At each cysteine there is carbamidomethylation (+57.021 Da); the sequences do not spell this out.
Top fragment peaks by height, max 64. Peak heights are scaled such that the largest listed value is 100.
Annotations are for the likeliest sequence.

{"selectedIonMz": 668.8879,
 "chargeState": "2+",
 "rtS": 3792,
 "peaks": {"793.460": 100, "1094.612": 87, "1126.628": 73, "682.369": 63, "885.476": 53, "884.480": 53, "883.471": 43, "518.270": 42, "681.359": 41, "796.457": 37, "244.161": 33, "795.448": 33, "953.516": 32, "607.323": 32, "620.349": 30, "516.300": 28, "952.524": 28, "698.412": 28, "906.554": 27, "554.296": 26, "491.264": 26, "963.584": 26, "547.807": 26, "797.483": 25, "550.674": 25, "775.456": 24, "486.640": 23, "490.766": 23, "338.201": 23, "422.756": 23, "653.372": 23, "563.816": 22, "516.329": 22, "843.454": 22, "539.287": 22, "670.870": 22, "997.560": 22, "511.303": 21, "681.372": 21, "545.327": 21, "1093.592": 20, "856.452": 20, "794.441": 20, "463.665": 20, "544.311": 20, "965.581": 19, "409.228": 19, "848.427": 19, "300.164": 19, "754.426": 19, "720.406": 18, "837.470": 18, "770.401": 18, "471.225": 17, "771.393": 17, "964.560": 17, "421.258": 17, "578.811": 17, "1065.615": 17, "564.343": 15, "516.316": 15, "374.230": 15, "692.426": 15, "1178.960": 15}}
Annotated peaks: y2 at 244.161 | y6 at 793.460 | y7 at 906.554 | y8 at 963.584 | y9 at 1126.628 | y9²⁺ at 563.816 | y10²⁺ at 620.349 | b5 at 544.311 | b6 at 681.372 | b7 at 794.441 | b8²⁺ at 490.766 | b9 at 1093.592 | a6 at 653.372 | a9 at 1065.615 | b8²⁺ M+1 at 491.264
Possible peptides:
1. PLYGLHLWLPK (prob. 99%)
Molecular formula: C68H101N15O13
Theoretical neutral mass: 1335.7703 Da
Error: -6.8 ppm
Intensity explained: 27%
Measured neutral mass: 1335.761 Da

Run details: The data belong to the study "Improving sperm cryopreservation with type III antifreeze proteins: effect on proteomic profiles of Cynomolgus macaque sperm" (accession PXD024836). Recorded for this sample: organism: Macaca fascicularis; material: sperm. Enzyme used for proteolysis: trypsin. Mass spectrometer: timsTOF Pro.